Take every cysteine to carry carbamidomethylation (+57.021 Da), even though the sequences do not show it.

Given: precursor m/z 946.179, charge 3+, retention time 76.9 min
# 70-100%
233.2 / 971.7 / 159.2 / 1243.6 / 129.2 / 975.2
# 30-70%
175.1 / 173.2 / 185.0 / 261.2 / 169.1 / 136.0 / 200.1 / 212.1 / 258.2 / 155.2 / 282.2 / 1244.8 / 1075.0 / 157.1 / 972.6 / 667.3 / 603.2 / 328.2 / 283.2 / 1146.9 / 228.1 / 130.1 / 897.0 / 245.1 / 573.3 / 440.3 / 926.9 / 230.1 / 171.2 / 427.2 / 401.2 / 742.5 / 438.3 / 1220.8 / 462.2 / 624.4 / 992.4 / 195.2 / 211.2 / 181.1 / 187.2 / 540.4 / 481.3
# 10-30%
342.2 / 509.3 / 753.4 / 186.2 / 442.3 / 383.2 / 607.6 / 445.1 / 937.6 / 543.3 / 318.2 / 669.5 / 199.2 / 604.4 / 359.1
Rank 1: M[Oxidation]LGTQAAGAAPLVTGAPVKDPETIATAIR, 0.90
Chemical formula: C123H210N34O40S | Protein match: Threonine synthase (thrC, A0R220) | Position in protein: 223-251 | Measured neutral mass: 2835.515 Da | Order not shown by the fragments: M1-L2, T4-A7, G8-A10, L12-D20, P21-T26, A27-I28
What each peak is: 157.1 y1-H2O; 175.1 y1; 233.2 a2; 261.2 b2; 318.2 b3; 342.2 y3-NH3; 359.1 y3; 442.3 y4-H2O; 445.1 b10++; 669.5 b15-H2O++; 753.4 b17-H2O++; 926.9 y18++; 971.7 y9; 972.6 y9 13C; 975.2 y19++; 1075.0 y22++

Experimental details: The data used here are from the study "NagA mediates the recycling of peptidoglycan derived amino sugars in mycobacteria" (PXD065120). The sample was taken from Mycolicibacterium smegmatis. Conditions of this sample: material: whole cells; medium: Middlebrook 7H9; time: mid-exponential phase (OD600 0.8); genotype: wild type. Protein cleavage by trypsin. What were the spectra measured on? Orbitrap Fusion. Fragment tolerance: 0.5 m/z.